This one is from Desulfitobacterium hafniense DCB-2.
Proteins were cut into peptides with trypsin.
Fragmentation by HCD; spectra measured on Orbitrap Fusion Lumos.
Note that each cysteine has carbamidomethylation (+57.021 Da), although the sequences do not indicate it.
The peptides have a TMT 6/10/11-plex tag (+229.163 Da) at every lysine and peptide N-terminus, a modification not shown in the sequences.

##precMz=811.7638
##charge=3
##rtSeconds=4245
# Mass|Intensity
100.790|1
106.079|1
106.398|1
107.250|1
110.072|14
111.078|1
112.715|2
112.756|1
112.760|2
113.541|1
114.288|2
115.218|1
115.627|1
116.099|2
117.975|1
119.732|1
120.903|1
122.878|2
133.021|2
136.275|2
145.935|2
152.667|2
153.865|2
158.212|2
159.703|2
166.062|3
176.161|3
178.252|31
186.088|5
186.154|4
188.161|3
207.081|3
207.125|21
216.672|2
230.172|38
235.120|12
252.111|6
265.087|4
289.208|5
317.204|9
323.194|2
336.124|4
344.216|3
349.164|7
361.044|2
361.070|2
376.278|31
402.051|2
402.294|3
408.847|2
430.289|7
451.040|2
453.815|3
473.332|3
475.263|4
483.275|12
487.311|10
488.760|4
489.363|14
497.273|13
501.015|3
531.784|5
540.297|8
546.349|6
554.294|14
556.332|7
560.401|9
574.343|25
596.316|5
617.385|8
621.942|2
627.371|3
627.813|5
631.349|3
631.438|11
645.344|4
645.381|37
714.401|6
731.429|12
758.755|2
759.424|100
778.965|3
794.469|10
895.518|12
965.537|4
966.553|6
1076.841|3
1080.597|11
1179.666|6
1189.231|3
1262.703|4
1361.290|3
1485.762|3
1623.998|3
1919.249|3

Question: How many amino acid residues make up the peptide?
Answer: It has 19 residues.

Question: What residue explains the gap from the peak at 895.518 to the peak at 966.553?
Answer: The interval measures 71.035 and matches alanine (A), residue mass 71.037.

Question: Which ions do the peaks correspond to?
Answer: y1 (376.278) | y2 (489.363) | y3 (560.401) | y4 (631.438) | y5 (794.469) | y6 (895.518) | y7 (966.553) | y8 (1080.597) | y9 (1179.666) | b1 (317.204) | b2 (430.289) | b3 (487.311) | b4 (574.343) | b5 (645.381) | b6 (759.424) | b8²⁺ (497.273) | b9²⁺ (554.294) | b10²⁺ (627.813) | y7-NH3²⁺ (475.263) | y10-CH4SO (1262.703) | b4-H2O (556.332) | b5-H2O (627.371) | b8-NH3²⁺ (488.760) | a1 (289.208) | a2 (402.294) | a4 (546.349) | a5 (617.385) | a6 (731.429) | int. AN (186.088) | int. PH-CO (207.125) | int. PH (235.120) | int. HN (252.111) | int. TM[Dioxidation] (265.087) | int. ATM[Dioxidation] (336.124) | int. NPH (349.164) | immonium H (110.072) | tag ion (230.172)

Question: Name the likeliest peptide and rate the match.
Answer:
1. SLGSANPHNM[Oxidation]VNATM[Dioxidation]AALK 0.90

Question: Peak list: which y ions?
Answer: y1, y2, y3, y4, y5, y6, y7, y8 and y9.

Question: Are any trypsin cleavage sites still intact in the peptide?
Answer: The peptide contains none.

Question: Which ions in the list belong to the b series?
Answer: b1, b2, b3, b4, b5, b6, b8, b9 and b10.

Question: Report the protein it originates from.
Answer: Small ribosomal subunit protein uS5 (rpsE, B8G1Y3), residues 127 to 145.